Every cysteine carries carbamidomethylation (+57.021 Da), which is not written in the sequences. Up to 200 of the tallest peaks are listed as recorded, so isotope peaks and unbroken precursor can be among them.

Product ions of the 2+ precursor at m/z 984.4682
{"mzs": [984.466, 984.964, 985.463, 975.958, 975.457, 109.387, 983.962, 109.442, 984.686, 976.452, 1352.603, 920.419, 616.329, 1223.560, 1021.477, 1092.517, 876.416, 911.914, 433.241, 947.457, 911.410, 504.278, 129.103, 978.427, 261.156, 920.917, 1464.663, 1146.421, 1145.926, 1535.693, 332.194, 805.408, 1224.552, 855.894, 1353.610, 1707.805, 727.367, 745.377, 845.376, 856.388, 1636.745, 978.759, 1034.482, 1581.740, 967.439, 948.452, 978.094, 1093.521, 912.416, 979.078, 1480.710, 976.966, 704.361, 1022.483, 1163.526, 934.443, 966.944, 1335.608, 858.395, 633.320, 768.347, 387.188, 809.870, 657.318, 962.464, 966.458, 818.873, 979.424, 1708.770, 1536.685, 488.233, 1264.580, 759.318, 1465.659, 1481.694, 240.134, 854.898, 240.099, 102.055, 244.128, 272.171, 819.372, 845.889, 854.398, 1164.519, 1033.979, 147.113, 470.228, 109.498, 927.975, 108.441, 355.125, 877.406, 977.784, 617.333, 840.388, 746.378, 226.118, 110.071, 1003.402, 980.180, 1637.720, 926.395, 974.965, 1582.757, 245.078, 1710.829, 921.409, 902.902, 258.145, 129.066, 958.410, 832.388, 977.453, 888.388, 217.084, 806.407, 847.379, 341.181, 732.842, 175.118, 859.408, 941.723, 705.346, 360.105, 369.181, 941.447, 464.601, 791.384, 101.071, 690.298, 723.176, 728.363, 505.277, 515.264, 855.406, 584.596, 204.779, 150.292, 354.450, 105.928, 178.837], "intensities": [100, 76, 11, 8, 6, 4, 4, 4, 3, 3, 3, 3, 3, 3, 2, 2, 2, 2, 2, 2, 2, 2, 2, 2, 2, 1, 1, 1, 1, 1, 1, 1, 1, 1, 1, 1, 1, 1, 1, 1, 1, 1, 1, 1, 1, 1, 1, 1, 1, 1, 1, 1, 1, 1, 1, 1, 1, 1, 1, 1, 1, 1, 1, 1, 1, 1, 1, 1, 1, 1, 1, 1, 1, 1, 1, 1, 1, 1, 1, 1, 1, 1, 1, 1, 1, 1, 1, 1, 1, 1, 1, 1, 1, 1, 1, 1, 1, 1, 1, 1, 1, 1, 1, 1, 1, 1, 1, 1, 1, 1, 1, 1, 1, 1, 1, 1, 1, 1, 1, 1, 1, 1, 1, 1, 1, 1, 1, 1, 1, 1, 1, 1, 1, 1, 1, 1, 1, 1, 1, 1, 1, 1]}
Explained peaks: 147.113 y1+ +K, 261.156 y2+ +N, 332.194 y3+ +A, 433.241 y4+ +T, 504.278 y5+ +A, 633.320 y6+ +E, 704.361 y7+ +A, 805.408 y8+ +T, 934.443 y9+ +E, 1021.477 y10+ +S, 1092.517 y11+ +A, 1223.560 y12+ +M, 1352.603 y13+ +E, 1480.710 y14+ +K, 1581.740 y15+ +T, 791.384 y15++, 855.894 y16++ +E, 920.419 y17++ +E, 258.145 b2+ +KE, 387.188 b3+ +E, 488.233 b4+ +T, 616.329 b5+ +K, 745.377 b6+ +E, 876.416 b7+ +M, 947.457 b8+ +A, 1034.482 b9+ +S, 1163.526 b10+ +E, 1264.580 b11+ +T, 1335.608 b12+ +A, 1464.663 b13+ +E, 732.842 b13++, 1535.693 b14+ +A, 768.347 b14++, 1636.745 b15+ +T, 818.873 b15++, 1707.805 b16+ +A, 854.398 b16++, 911.410 b17++ +N, 129.103 y1-H2O+, 244.128 y2-NH3+, 847.379 y16-NH3++, 240.134 b2-H2O+, 369.181 b3-H2O+, 470.228 b4-H2O+, 727.367 b6-H2O+, 858.395 b7-H2O+, 809.870 b15-H2O++, 845.376 b16-H2O++, 845.889 b16-NH3++, 902.902 b17-NH3++, 975.457 prec-H2O++, 975.958 prec-NH3++, 984.466 prec++, 217.084 SE internal, 102.055 imm. E, 505.277 y5+ iso1, 617.333 b5+ iso1, 746.378 b6+ iso1, 806.407 y8+ iso1, 819.372 b15++ iso1, 854.898 b16++ iso1, 855.406 b16++ iso2, 911.914 b17++ iso1, 912.416 b17++ iso2, 920.917 y17++ iso1, 948.452 b8+ iso1, 976.452 prec-NH3++ iso1, 984.964 prec++ iso1, 985.463 prec++ iso2, 1022.483 y10+ iso1, 1093.521 y11+ iso1, 1353.610 y13+ iso1, 1465.659 b13+ iso1, 1536.685 b14+ iso1, 1582.757 y15+ iso1
Candidate sequences:
1. KEETKEMASETAEATANK (high)
Mods: none
Chemical formula: C79H134N22O34S
Calculated mass: 1966.9154 Da
Precursor error: +3.3 ppm
Matched intensity: 86%
Backbone bonds with an ion: 17 of 17
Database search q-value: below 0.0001
Precursor neutral mass: 1966.922 Da
Stretches of unproven order: none

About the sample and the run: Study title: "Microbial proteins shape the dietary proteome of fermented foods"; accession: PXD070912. Conditions of this sample: material: tempeh; extract: SDS lysate, S-Trap tryptic peptides. Digestion was done with trypsin. Mass spectrometer: Orbitrap Exploris 480. Fragmentation method: HCD.